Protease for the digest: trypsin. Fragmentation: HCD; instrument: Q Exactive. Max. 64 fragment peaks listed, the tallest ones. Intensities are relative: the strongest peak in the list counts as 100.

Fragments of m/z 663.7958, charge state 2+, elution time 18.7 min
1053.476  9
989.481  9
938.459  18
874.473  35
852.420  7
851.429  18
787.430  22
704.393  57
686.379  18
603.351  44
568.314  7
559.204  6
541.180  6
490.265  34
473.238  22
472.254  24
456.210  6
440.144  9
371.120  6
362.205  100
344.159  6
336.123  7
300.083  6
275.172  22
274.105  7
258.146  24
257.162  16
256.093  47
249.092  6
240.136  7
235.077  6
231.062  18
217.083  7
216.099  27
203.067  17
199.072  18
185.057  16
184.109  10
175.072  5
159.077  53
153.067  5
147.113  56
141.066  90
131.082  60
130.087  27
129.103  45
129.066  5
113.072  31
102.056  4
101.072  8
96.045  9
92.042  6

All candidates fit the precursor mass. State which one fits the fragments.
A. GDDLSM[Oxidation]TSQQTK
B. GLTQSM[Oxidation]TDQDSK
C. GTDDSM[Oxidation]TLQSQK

Which one? C, GTDDSM[Oxidation]TLQSQK.

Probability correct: 99%
Peaks accounted for: 101.072 immonium Q, 129.103 y1-H2O, 130.087 y1-NH3, 131.082 a2, 141.066 b2-H2O, 147.113 y1, 159.077 b2, 175.072 internal DS-CO, 185.057 internal DS-H2O, 199.072 internal TD-H2O, 203.067 internal DS, 216.099 internal QS, 217.083 internal TD, 231.062 internal DD, 235.077 internal SM[Oxidation], 249.092 internal M[Oxidation]T, 256.093 b3-H2O, 257.162 y2-H2O, 258.146 y2-NH3, 274.105 b3, 275.172 y2, 336.123 internal SM[Oxidation]T, 344.159 internal QSQ, 362.205 y3, 371.120 b4-H2O, 472.254 y4-H2O, 473.238 y4-NH3, 490.265 y4, 559.204 b6-CH4SO, 603.351 y5, 686.379 y6-H2O, 704.393 y6, 787.430 y7-CH4SO, 851.429 y7, 938.459 y8, 1053.476 y9